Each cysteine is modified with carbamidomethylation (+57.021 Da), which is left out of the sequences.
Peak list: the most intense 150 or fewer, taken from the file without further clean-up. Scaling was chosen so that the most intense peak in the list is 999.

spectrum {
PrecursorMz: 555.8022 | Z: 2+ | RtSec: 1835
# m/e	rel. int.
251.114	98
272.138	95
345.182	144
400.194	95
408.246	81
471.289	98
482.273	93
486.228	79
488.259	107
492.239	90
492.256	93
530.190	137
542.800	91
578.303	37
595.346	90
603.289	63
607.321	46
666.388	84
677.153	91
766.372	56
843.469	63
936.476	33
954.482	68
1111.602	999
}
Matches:
#1 (-17.03)-QRLELAQNR	probable, 90%
Mods: cyclisation to pyroglutamate on the N-terminus
Elemental formula: C46H79N17O15
Theoretical neutral mass: 1109.5942 Da
Backbone bonds with an ion: 3 of 8
Protein's organism: Flavobacterium johnsoniae
Measured neutral mass: 1109.590 Da
Residues the ladder does not order: Q1-R2, L3-L5, A6-N8
Marked peaks: b2-NH3 at 251.114, y2-NH3 at 272.138, y3-NH3 at 400.194, y4 at 488.259, b4-H2O at 492.256, y7 at 843.469, b8 at 936.476

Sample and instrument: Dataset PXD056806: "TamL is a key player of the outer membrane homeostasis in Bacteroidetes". In terms of species, the sample is from Flavobacterium johnsoniae. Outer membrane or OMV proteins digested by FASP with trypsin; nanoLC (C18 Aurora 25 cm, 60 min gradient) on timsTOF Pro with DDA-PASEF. Experimental condition: medium: CYE medium. Proteins were proteolysed with trypsin. Run on timsTOF Pro.